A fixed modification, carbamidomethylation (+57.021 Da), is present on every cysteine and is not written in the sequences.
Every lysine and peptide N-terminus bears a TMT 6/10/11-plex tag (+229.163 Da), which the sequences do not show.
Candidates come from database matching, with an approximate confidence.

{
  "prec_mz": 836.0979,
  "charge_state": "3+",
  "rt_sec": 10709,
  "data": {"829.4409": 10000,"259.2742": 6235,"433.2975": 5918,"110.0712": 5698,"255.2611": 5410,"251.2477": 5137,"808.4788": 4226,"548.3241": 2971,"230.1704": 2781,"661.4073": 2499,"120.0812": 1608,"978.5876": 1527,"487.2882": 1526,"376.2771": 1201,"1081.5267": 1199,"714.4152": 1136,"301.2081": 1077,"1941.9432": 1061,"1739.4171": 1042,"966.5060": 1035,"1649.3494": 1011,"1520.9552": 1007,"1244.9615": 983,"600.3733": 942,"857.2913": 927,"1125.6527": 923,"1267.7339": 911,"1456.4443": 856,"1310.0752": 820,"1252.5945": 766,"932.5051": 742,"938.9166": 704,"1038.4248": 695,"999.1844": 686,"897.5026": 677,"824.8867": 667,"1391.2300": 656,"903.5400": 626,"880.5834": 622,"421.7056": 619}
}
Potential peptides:
#1 AWLNDHDNGEFGLFIDGK - 99%
Calculated monoisotopic mass: 2505.2694 Da
Error: +1.0 ppm
Backbone bonds with an ion: 15 of 17
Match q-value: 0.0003
Observed mass: 2505.272 Da
Residues whose order the peaks leave open: N8-G9, G12-L13
Annotated peaks: H immonium at 110.0712; F immonium at 120.0812; intact tag at 230.1704; b1 at 301.2081; y1 at 376.2771; y2 at 433.2975; b2 at 487.2882; y3 at 548.3241; b3 at 600.3733; y4 at 661.4073; b4 at 714.4152; y5 at 808.4788; b5 at 829.4409; b6 at 966.5060; y7 at 978.5876; b7 at 1081.5267; y8 at 1125.6527; b9 at 1252.5945; b15-NH3 at 1941.9432

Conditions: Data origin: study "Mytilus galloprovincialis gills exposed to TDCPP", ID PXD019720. Organism: Mytilus galloprovincialis. Recorded for this sample: run type: fraction series; material: gills; mixed conditions: control, solvent control (acetone) and TDCPP 10 µg/L at 7 and 28 days; extract: high pH reversed-phase peptide fraction; fraction: fraction 5. Proteins were proteolysed with trypsin. Instrument: LTQ Orbitrap Elite.